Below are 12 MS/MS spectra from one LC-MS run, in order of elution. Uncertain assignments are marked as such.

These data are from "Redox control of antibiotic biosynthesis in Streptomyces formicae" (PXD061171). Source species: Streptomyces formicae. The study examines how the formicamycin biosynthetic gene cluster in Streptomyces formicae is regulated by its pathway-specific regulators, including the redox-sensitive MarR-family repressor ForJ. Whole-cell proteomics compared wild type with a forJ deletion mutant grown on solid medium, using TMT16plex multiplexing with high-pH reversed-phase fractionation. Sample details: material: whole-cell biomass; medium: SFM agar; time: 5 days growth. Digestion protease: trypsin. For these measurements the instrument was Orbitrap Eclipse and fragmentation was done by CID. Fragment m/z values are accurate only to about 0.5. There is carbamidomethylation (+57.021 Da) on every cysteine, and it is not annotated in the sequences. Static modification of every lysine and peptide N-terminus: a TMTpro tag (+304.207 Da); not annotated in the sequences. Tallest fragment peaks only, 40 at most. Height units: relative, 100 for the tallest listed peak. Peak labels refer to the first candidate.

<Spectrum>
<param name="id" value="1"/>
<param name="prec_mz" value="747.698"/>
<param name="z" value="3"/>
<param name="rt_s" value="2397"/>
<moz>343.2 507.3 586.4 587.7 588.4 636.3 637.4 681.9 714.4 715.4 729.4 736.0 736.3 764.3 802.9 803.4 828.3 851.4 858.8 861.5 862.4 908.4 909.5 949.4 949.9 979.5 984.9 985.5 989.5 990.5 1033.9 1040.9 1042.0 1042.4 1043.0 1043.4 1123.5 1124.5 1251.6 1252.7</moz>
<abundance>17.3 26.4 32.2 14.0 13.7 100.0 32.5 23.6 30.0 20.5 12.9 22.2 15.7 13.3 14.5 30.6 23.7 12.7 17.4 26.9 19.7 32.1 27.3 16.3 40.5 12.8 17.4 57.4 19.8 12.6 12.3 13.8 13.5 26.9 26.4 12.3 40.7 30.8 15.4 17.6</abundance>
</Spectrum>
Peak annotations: 343.2 (y(3) +APR) | 586.4 (y(5) +GW) | 714.4 (y(6) +Q) | 851.4 (y(7) +H) | 908.4 (y(8) +G) | 979.5 (y(9) +A) | 1123.5 (y(11) +GS) | 1251.6 (y(12) +Q) | 803.4 (y(15)++ +PQQ) | 507.3 (b(2) +SD) | 636.3 (b(3) +E) | 861.5 (b(5) +PQ) | 989.5 (b(6) +Q) | 764.3 (b(12)++) | 828.3 (b(13)++ +Q) | 949.9 (b(15)++ +GW) | 984.9 (b(16)++ +A) | 1033.9 (b(17)++ +P) | 637.4 (b(3) 13C) | 990.5 (b(6) 13C) | 1124.5 (y(11) 13C)
Possible peptides:
- SDEPQQQGSAGHQGWAPR with an M+1 precursor [95%]
Protein match: Multimodular transpeptidase-transglycosylase (KY5_3031, A0A291Q8L8)
Measured neutral mass: 2240.072 Da (M+1 peak)
Order not fixed by the main ion series: S1-D2, P4-Q5, G8-S9, G14-W15

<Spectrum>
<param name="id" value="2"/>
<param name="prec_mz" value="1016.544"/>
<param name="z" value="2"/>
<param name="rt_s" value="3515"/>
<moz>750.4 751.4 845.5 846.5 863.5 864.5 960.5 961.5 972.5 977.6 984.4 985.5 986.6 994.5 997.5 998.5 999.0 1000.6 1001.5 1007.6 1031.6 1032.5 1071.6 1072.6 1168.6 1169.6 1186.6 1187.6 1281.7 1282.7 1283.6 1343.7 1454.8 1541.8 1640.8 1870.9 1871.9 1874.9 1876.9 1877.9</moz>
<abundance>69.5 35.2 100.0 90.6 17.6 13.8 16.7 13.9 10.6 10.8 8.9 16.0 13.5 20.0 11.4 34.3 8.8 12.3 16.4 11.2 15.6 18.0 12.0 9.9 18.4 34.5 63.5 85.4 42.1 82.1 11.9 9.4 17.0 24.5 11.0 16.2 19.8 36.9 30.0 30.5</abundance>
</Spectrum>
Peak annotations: 845.5 (y(8)) | 960.5 (y(9) +D) | 1031.6 (y(10) +A) | 1168.6 (y(11) +H) | 1281.7 (y(12) +L) | 750.4 (b(5)) | 863.5 (b(6) +L) | 1000.6 (b(7) +H) | 1071.6 (b(8) +A) | 1186.6 (b(9) +D) | 972.5 (a(7)) | 751.4 (b(5) 13C) | 1072.6 (b(8) 13C)
Possible peptides:
- SVSGDLHADGVQTLTAR with an M+1 precursor [85%]
Protein match: DUF4097 domain-containing protein (KY5_2565, A0A291Q7X3)
Measured neutral mass: 2031.073 Da (M+1 peak)
Order not fixed by the main ion series: S1-D5, G10-R17

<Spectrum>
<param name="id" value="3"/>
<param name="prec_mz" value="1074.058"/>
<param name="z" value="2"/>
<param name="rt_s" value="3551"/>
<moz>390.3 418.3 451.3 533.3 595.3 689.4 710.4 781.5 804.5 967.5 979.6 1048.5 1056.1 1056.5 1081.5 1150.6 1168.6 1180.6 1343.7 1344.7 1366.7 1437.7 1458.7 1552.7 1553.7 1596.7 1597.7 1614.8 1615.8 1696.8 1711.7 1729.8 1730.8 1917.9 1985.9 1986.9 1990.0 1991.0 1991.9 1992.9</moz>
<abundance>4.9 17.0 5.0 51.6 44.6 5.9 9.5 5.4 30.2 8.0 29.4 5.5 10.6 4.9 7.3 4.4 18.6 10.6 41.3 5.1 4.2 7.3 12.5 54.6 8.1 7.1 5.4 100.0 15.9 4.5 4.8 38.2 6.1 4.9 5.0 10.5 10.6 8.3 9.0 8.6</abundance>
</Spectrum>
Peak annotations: 451.3 (y(1) +K) | 595.3 (y(3) +GS) | 710.4 (y(4) +D) | 781.5 (y(5) +A) | 979.6 (y(7) +PT) | 1180.6 (y(9) +NS) | 1343.7 (y(10) +Y) | 1458.7 (y(11) +D) | 1614.8 (y(13) +GV) | 1729.8 (y(14) +N(deam)) | 418.3 (b(1) +I) | 533.3 (b(2) +N(deam)) | 689.4 (b(4) +GV) | 804.5 (b(5) +D) | 967.5 (b(6) +Y) | 1081.5 (b(7) +N) | 1168.6 (b(8) +S) | 1366.7 (b(10) +PT) | 1437.7 (b(11) +A) | 1552.7 (b(12) +D) | 1696.8 (b(14) +GS) | 1048.5 (y(8)-H2O) | 1596.7 (y(13)-H2O) | 1711.7 (y(14)-H2O) | 1150.6 (b(8)-H2O) | 390.3 (a(1)) | 1344.7 (y(10) 13C) | 1553.7 (b(12) 13C) | 1615.8 (y(13) 13C) | 1730.8 (y(14) 13C)
Possible peptides:
- IN(deam)GVDYNSPTADGSK [98%]
Protein match: Neutral metalloproteinase (KY5_0630c, A0A291Q2C1)
Measured neutral mass: 2146.101 Da
Order not fixed by the main ion series: G3-V4, P9-T10, G13-S14

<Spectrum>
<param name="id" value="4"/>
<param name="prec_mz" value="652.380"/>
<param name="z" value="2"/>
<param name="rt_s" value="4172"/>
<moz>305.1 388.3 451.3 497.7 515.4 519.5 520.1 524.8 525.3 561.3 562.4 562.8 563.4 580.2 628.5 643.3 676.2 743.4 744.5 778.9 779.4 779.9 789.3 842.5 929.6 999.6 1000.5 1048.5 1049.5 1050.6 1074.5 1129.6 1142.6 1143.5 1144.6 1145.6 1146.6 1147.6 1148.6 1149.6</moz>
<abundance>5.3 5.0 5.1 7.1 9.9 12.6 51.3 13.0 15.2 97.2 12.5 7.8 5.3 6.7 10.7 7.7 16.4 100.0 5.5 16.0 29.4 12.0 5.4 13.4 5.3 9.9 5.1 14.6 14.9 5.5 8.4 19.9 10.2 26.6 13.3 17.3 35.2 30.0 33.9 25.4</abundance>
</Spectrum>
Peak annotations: 561.3 (y(5)) | 676.2 (y(6) +D) | 789.3 (y(7) +L) | 515.4 (b(2) +PL) | 628.5 (b(3) +L) | 743.4 (b(4) +D) | 842.5 (b(5) +V) | 929.6 (b(6) +S) | 1129.6 (b(8) +AE) | 643.3 (p-H2O++) | 562.4 (y(5) 13C) | 744.5 (b(4) 13C)
Possible peptides:
- PLLDVSAER [99%]
Protein match: Fructose-bisphosphate aldolase (KY5_4254, A0A291QCC4)
Measured neutral mass: 1302.745 Da
Order not fixed by the main ion series: P1-L2, A7-E8

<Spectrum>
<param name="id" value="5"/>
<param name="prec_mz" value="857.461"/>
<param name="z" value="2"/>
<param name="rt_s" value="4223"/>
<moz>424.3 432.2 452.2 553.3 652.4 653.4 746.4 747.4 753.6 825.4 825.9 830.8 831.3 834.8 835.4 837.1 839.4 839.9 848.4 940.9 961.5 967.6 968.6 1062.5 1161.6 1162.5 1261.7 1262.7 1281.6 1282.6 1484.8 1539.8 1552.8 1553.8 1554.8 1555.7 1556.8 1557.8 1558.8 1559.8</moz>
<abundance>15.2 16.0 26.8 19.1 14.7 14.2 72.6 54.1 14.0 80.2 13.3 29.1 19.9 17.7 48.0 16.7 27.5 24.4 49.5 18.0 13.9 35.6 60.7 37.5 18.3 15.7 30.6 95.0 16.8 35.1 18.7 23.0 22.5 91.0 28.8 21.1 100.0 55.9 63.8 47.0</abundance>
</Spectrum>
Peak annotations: 432.2 (y(4)) | 961.5 (y(9)) | 1062.5 (y(10) +T) | 1161.6 (y(11) +V) | 1262.7 (y(12) +T) | 452.2 (b(1) +F) | 553.3 (b(2) +T) | 652.4 (b(3) +V) | 753.6 (b(4) +T) | 967.6 (b(6) +VD) | 1282.6 (b(9) +N(deam)AE) | 1539.8 (b(12) +SAV) | 424.3 (a(1)) | 848.4 (p-H2O++) | 1162.5 (y(11) 13C)
Possible peptides:
- FTVTVDN(deam)AESAVR [85%]
- FTVTVDNAESAVR with an M+1 precursor [5%]
The extra dalton could be deamidation or an isotope peak.
Protein match: Lipoprotein (KY5_0834c, A0A291Q2L9)
Measured neutral mass: 1712.907 Da
Order not fixed by the main ion series: V5-D6, N7-E9, S10-V12

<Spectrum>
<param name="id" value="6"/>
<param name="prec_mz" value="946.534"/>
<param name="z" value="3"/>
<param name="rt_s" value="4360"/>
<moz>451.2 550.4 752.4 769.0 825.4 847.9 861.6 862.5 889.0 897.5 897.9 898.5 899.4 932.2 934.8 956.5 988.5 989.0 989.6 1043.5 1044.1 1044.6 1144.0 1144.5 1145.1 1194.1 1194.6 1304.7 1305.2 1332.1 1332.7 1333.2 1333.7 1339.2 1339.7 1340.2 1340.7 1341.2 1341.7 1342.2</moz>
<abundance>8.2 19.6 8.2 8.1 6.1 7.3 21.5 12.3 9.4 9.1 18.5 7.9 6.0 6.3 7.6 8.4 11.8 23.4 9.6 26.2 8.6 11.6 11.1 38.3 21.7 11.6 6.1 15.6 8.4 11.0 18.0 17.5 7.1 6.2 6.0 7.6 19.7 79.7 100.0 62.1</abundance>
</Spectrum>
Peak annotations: 451.2 (y(1) +K) | 550.4 (y(2) +V) | 752.4 (y(4) +SD) | 956.5 (y(6) +GF) | 1043.5 (y(7) +S) | 989.0 (y(13)++) | 861.6 (b(6)) | 769.0 (b(9)++ +KEN) | 847.9 (b(11)++ +GT) | 897.9 (b(12)++ +V) | 1144.5 (b(17)++) | 1194.1 (b(18)++ +V) | 932.2 (b(13)-H2O++) | 862.5 (b(6) 13C)
Possible peptides:
- GGLTLDKENGTVSGFSDVK with an M+1 precursor [95%]
Protein match: Alpha-1,2-mannosidase (KY5_6162c, A0A291QH95)
Measured neutral mass: 2836.580 Da (M+1 peak)
Order not fixed by the main ion series: G1-D6, K7-N9, G10-T11, G14-F15, S16-D17

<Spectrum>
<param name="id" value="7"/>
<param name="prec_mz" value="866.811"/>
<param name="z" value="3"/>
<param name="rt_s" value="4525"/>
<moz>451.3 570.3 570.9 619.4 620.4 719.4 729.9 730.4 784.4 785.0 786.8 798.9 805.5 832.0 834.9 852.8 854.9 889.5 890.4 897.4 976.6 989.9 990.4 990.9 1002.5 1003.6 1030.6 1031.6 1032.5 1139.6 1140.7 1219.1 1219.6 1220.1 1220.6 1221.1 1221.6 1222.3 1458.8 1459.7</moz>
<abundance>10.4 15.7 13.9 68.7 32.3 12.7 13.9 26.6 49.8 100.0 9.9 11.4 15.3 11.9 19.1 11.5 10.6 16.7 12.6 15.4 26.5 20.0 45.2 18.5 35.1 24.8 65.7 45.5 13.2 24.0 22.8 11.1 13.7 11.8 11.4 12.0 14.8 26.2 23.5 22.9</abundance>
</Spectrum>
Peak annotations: 451.3 (y(1) +K) | 619.4 (y(3) +PA) | 805.5 (y(4) +W) | 1030.6 (y(6) +PQ) | 1458.8 (y(10)) | 729.9 (y(10)++) | 854.9 (y(12)++ +LH) | 719.4 (b(4)) | 889.5 (b(6) +VA) | 1002.5 (b(7) +L) | 1139.6 (b(8) +H) | 784.4 (b(12)++) | 897.4 (b(14)++ +PQ) | 990.4 (b(15)++ +W) | 570.3 (b(8)++ or y(12)+++) | 1003.6 (b(7) 13C) | 1031.6 (y(6) 13C) | 1459.7 (y(10) 13C)
Possible peptides:
- TVDVVALHPSEDPQWPAK with an M+1 precursor [85%]
- TVDVVALHPSEDPQ(deam)WPAK [15%]
The extra dalton could be deamidation or an isotope peak.
Protein match: Acireductone dioxygenase (mtnD, A0A291Q4U7)
Measured neutral mass: 2597.411 Da (M+1 peak)
Order not fixed by the main ion series: T1-V4, V5-A6, P9-D12, P13-Q14, P16-A17

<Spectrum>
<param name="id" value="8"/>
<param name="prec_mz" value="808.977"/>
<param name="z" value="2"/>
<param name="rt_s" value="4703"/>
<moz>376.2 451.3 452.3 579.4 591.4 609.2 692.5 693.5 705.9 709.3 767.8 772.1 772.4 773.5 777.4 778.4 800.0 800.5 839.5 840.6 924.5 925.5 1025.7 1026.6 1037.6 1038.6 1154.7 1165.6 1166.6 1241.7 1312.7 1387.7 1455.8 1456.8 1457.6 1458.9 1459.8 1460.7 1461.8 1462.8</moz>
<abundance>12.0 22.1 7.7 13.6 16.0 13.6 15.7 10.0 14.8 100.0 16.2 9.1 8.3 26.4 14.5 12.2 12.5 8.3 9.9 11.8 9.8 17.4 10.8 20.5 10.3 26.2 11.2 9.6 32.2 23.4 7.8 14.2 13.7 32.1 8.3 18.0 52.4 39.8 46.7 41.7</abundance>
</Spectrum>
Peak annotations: 451.3 (y(1) +K) | 579.4 (y(2) +Q) | 692.5 (y(3) +L) | 839.5 (y(4) +F) | 1025.7 (y(5) +W) | 376.2 (b(1) +A) | 591.4 (b(3) +SQ) | 777.4 (b(4) +W) | 924.5 (b(5) +F) | 1037.6 (b(6) +L) | 1165.6 (b(7) +Q) | 452.3 (y(1) 13C)
Possible peptides:
- ASQWFLQK with an M+1 precursor [90%]
Protein match: Ser/Arg-related nuclear matrix protein (KY5_5523c, A0A291QFR1)
Measured neutral mass: 1615.939 Da (M+1 peak)
Order not fixed by the main ion series: S2-Q3

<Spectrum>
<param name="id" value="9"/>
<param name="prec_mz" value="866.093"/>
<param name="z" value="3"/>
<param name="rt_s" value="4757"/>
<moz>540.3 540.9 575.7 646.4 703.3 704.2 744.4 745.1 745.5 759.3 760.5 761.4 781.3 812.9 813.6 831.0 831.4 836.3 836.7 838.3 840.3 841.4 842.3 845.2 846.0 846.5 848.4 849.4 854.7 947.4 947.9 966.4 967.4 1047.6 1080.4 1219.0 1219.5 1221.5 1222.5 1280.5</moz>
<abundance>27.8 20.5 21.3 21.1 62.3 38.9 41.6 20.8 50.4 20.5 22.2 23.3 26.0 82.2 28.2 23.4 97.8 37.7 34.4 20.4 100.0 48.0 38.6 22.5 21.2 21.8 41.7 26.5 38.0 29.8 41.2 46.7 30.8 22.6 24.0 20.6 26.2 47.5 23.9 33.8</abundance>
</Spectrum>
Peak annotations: 646.4 (y(6)) | 703.3 (y(7) +G) | 840.3 (y(8) +H) | 759.3 (y(14)++) | 540.3 (b(7)++) | 947.4 (b(14)++) | 966.4 (b(6) or y(18)++) | 841.4 (y(8) 13C)
Possible peptides:
- CSLDGELAEEFTVHGTEGALR with an M+1 precursor [75%]
Measured neutral mass: 2595.257 Da (M+1 peak)

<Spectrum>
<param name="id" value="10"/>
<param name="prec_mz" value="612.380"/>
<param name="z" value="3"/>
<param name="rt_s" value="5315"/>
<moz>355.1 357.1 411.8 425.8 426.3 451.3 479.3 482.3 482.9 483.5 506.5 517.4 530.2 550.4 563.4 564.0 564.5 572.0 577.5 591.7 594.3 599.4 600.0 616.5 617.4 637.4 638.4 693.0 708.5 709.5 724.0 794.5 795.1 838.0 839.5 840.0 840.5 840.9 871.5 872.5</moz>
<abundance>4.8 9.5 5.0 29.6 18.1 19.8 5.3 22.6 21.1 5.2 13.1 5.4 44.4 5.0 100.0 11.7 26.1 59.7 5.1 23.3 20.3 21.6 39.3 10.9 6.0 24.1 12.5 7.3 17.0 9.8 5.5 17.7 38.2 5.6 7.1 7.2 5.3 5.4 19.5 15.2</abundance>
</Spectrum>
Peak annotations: 451.3 (y(1) +K) | 637.4 (y(2) +W) | 708.5 (y(3) +A) | 871.5 (y(4) +Y) | 517.4 (b(2) +LV) | 616.5 (b(3) +V) | 425.8 (b(5)++ +PH) | 482.3 (b(6)++ +L) | 564.0 (b(7)++ +Y) | 599.4 (b(8)++ +A) | 638.4 (y(2) 13C) | 709.5 (y(3) 13C)
Possible peptides:
- LVVPHLYAWK with an M+1 precursor [99%]
Measured neutral mass: 1834.118 Da (M+1 peak)
Order not fixed by the main ion series: L1-V2, P4-H5

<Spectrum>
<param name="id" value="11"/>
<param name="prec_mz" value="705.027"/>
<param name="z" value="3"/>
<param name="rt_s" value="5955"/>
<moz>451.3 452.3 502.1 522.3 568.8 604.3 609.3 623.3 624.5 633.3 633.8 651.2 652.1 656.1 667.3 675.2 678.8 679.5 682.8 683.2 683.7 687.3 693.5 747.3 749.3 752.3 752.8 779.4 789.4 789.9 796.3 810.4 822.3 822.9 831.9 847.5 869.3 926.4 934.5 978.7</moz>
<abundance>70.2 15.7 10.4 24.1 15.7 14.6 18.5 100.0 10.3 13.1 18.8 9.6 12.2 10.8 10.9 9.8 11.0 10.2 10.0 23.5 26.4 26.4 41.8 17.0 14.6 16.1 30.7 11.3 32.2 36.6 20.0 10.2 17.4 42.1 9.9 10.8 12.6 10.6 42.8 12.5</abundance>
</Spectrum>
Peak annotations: 747.3 (y(6)) | 651.2 (y(11)++) | 810.4 (b(4)) | 633.3 (b(8)++) | 683.2 (b(9)++ +V) | 869.3 (b(12)++ +DWA) | 624.5 (b(8)-H2O++ or b(3))
Possible peptides:
- FGDWLNNNVDWALSR with an M+2 precursor [50%]
Measured neutral mass: 2112.059 Da (M+2 peak)

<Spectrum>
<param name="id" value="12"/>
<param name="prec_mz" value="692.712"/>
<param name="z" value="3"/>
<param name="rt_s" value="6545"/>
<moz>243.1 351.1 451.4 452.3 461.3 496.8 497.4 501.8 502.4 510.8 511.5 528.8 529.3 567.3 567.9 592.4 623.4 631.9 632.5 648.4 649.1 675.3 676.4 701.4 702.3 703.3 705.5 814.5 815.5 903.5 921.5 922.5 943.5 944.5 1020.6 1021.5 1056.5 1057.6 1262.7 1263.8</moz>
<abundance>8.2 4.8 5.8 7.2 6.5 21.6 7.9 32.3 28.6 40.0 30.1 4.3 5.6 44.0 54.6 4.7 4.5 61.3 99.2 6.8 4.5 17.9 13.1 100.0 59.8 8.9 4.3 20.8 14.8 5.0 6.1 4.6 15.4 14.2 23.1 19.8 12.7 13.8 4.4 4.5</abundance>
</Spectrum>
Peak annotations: 701.4 (y(5)) | 351.1 (y(5)++) | 814.5 (y(6) +L) | 943.5 (y(7) +E) | 1056.5 (y(8) +L) | 528.8 (y(8)++) | 592.4 (b(2) +TW) | 705.5 (b(3) +L) | 921.5 (b(5) +DT) | 461.3 (b(5)++) | 1020.6 (b(6) +V) | 510.8 (b(6)++) | 567.3 (b(7)++ +L) | 1262.7 (b(8) +E) | 631.9 (b(8)++) | 903.5 (b(5)-H2O) | 702.3 (y(5) 13C) | 922.5 (b(5) 13C)
Possible peptides:
- TWLDTVLELPWNER [90%]
Protein match: Lon protease (lon, A0A291QFG1)
Measured neutral mass: 2075.114 Da
Order not fixed by the main ion series: T1-W2, D4-T5, P10-R14